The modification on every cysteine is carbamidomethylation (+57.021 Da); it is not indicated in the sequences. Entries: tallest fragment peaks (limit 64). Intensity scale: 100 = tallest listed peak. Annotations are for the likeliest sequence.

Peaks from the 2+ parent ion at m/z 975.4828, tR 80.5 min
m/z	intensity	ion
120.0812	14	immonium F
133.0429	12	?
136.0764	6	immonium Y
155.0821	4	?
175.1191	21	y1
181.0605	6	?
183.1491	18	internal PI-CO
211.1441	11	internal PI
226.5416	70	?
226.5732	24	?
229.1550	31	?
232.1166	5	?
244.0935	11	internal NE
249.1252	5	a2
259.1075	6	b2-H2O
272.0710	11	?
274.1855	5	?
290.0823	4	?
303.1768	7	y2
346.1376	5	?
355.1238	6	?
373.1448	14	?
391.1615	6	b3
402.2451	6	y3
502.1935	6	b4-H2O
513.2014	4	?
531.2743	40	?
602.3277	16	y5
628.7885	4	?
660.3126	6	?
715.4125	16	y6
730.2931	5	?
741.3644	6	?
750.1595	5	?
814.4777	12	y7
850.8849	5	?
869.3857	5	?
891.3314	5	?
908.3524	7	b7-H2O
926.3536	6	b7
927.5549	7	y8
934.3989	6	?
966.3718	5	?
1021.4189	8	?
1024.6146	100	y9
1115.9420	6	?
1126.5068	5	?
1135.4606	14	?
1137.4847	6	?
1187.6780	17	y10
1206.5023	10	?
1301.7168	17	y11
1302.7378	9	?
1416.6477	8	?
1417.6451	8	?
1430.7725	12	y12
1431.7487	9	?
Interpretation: EFNEENYPIVIAEVQR (99%)
Molecular formula: C87H132N22O29; Calculated monoisotopic mass: 1948.9531 Da; Precursor mass error: -1.0 ppm; Bonds covered: 12 of 15; From protein: TolA-binding protein (CBS1_03930, A0ABX5QRJ4); Location: 100-115; Taxon: Fervidobacterium changbaicum

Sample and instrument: Biological source: Fervidobacterium changbaicum. Sample conditions: strain: CBS-1; genome: CP026721. For digestion, trypsin was used. Spectra from Orbitrap Exploris 480.